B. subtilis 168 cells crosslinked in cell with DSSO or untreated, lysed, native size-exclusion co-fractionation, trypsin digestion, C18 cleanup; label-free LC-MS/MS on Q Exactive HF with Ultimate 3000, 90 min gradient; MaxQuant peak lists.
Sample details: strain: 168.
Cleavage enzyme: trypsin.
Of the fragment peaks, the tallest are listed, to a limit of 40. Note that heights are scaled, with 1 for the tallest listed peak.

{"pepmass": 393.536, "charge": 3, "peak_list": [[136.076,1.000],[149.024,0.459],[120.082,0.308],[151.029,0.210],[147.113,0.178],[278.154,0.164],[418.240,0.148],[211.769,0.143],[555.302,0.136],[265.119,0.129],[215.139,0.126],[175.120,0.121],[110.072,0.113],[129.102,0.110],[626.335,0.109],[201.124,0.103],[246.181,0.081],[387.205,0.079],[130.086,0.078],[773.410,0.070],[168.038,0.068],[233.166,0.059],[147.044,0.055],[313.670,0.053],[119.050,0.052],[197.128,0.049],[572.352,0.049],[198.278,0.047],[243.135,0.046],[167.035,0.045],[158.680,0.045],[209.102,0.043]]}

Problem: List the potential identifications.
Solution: YELFAHSGVR
Certainty: almost certain
Next best: -

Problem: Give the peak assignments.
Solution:
ion	m/z
Y immonium	136.076
F immonium	120.082
y5++	278.154
y4+	418.240
y5+	555.302
a2+	265.119
int(EL-CO)	215.139
y1+	175.120
H immonium	110.072
y6+	626.335
y7++	387.205
y7+	773.410
y6++	313.670
int(EL)	243.135
int(AH)	209.102

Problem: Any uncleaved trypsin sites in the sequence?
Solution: Count: 0.

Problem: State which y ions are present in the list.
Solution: y1, y4, y5, y6 and y7.

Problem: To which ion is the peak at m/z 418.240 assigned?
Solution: The m/z 418.240 peak is y4+, meaning the last 4 residues (SGVR), charge 1+.

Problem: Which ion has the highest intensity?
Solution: The m/z 136.076 peak is Y immonium, meaning the immonium ion of tyrosine.